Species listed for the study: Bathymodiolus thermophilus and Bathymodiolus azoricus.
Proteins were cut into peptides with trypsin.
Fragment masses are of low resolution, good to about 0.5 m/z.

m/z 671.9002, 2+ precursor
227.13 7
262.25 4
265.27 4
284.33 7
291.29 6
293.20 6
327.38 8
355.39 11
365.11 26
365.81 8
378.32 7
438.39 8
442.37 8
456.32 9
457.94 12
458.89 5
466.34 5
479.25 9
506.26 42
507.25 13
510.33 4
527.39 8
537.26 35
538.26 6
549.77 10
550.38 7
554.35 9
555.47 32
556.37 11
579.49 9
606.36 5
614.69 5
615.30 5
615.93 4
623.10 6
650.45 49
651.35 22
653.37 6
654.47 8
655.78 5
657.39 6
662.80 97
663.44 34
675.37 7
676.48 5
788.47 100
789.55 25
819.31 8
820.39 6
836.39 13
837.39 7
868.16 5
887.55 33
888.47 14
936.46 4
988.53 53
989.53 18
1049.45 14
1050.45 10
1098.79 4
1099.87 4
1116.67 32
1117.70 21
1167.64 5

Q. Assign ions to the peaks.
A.
291.29 y3+ +GSK
378.32 y4+ +S
479.25 y5+ +T
675.37 y7+ +PV
788.47 y8+ +I
887.55 y9+ +V
988.53 y10+ +T
1116.67 y12+ +GA
227.13 b2+ +LL
284.33 b3+ +G
355.39 b4+ +A
456.32 b5+ +T
555.47 b6+ +V
657.39 y7-H2O+
1098.79 y12-H2O+
438.39 b5-H2O+
650.45 b7-H2O+
327.38 a4+
527.39 a6+
662.80 precursor-H2O++
556.37 b6+ iso1
651.35 b7-H2O+ iso1
789.55 y8+ iso1
888.47 y9+ iso1
989.53 y10+ iso1
1117.70 y12+ iso1

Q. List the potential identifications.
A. LLGATVIPVTSGSK (99%)

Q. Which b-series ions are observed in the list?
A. b2, b3, b4, b5 and b6.

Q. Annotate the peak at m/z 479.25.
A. The m/z 479.25 peak is y5+, meaning the last 5 residues (TSGSK), charge 1+.

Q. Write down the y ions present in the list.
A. y3, y4, y5, y7, y8, y9, y10 and y12.